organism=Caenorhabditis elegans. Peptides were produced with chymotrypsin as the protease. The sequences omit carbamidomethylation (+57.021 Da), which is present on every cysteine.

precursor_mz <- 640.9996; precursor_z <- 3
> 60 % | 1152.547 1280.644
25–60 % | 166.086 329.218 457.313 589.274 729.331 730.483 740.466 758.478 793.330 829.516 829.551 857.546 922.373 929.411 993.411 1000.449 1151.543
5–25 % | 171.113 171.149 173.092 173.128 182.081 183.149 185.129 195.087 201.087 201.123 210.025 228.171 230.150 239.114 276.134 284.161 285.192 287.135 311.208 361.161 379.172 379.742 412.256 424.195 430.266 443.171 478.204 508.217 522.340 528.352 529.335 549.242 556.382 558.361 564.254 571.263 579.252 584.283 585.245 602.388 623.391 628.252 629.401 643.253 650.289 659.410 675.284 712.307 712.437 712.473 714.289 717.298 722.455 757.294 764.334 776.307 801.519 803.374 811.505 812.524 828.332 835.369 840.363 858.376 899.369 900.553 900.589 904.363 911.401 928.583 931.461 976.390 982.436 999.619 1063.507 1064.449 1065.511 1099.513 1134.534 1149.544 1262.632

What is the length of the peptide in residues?
18 residues in total.

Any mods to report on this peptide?
Yes; oxidation on M13.

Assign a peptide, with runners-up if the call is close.
KTVKTTVVAAEGM(+15.99)HTGQF (0.99)

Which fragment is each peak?
166.09 y1, 589.27 y5, 793.33 y7, 922.37 y8, 993.41 y9, 1064.45 y10, 230.15 b2, 329.22 b3, 457.31 b4, 558.36 b5, 659.41 b6, 758.48 b7, 379.74 b7²⁺, 857.55 b8, 928.58 b9, 999.62 b10, 276.13 y2-H2O, 571.26 y5-H2O, 729.33 y7-CH4SO, 776.31 y7-NH3, 858.38 y8-CH4SO, 904.36 y8-H2O, 929.41 y9-CH4SO, 976.39 y9-NH3, 1000.45 y10-CH4SO, 1099.51 y11-CH4SO, 311.21 b3-H2O, 740.47 b7-H2O, 730.48 a7, 829.55 a8, 900.59 a9, 287.14 int TGQ, 424.20 int HTGQ, 430.27 int TVKT, 443.17 int GM(+15.99)HT

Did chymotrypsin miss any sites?
Missed sites: 0.

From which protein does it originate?
Large ribosomal subunit protein uL2 (rpl-8, Q9XVF7), residues 70 to 87.

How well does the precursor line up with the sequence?
theoretical_mz=640.9998; error=-0.3 ppm.

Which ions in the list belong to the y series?
y1, y5, y7, y8, y9 and y10.